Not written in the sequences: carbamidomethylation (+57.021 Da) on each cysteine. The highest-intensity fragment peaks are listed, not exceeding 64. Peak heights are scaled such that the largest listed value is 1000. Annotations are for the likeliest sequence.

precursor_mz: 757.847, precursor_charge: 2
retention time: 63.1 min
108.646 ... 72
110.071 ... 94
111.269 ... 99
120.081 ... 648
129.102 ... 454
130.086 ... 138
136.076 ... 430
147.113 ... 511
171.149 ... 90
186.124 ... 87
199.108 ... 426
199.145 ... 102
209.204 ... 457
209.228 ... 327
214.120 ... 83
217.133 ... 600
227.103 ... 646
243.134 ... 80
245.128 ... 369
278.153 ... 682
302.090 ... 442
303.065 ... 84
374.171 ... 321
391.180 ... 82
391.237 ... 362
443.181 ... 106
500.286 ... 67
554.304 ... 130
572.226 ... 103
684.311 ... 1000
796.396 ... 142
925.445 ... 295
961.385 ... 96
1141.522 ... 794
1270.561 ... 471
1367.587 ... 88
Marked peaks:
147.113: y1 +K
278.153: y2 +M
391.237: y3 +L
554.304: y4 +Y
796.396: y6 +NQ
925.445: y7 +E
1141.522: y9 +SE
1270.561: y10 +E
684.311: y11^2 +P
245.128: b2 +FP
374.171: b3 +E
961.385: b8
129.102: y1-H2O
130.086: y1-NH3
217.133: a2
199.108: internal-PE-CO
227.103: internal-PE
443.181: internal-PESE
120.081: imm(F)
136.076: imm(Y)
Plausible peptides:
#1 FPESEENQYLMK, 0.99
Modifications: none
Formula: C67H99N15O23S
Calculated mass: 1513.6759 Da
Share of listed intensity explained: 79%
Cleavages seen: 9 of 11
Measured neutral mass: 1513.679 Da
Stretches of unproven order: S4-E5, N7-Q8

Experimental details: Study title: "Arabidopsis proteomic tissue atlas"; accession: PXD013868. Source organism: Arabidopsis thaliana. Sample details: strain: Columbia-0; genotype: wild type. The digestion used trypsin. Acquisition details: instrument Q Exactive HF, fragmentation HCD.